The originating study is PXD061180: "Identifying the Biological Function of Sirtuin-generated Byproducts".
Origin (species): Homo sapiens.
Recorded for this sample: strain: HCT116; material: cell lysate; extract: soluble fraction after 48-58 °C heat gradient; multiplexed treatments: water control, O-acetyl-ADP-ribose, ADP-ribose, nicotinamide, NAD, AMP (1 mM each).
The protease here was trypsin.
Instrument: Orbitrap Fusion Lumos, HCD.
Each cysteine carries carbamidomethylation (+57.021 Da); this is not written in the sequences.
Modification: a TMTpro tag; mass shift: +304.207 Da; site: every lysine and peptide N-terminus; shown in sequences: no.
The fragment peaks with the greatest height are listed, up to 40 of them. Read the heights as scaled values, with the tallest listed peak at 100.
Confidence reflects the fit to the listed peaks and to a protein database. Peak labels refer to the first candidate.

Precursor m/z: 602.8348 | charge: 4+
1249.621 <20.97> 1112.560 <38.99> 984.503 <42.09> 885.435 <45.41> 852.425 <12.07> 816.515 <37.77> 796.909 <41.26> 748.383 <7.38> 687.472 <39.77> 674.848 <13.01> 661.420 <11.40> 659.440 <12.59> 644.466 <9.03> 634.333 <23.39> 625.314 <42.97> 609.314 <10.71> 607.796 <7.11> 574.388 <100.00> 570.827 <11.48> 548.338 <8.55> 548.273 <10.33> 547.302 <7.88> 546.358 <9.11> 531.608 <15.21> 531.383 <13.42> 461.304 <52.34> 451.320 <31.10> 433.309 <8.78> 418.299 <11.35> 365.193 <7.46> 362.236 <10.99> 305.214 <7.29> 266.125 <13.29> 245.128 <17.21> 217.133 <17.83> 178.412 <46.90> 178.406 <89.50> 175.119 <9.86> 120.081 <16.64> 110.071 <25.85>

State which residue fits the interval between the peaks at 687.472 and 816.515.
Spacing 129.043 -> glutamate (E), residue mass 129.043.

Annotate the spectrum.
175.119 y(1); 547.302 y(4); 634.333 y(5); 885.435 y(8); 984.503 y(9); 1112.560 y(10); 1249.621 y(11); 625.314 y(11)²⁺; 674.848 y(12)²⁺; 748.383 y(13)²⁺; 796.909 y(14)²⁺; 531.608 y(14)³⁺; 362.236 b(1); 461.304 b(2); 574.388 b(3); 687.472 b(4); 816.515 b(5); 548.273 y(10)-NH3²⁺; 852.425 y(15)-H2O²⁺; 433.309 a(2); 217.133 internal PF-CO; 245.128 internal PF; 266.125 internal HQ; 365.193 internal VHQ; 609.314 internal PFVHQ; 110.071 immonium H; 120.081 immonium F; 305.214 intact tag

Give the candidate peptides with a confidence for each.
GVLLEPFVHQVGGHSCVLR
Posterior probability: 99%

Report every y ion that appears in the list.
y1, y4, y5, y8, y9, y10, y11, y12, y13 and y14.

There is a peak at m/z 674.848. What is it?
The identity of the m/z 674.848 peak is y(12)²⁺: the last 12 residues (VHQVGGHSCVLR), charge 2+.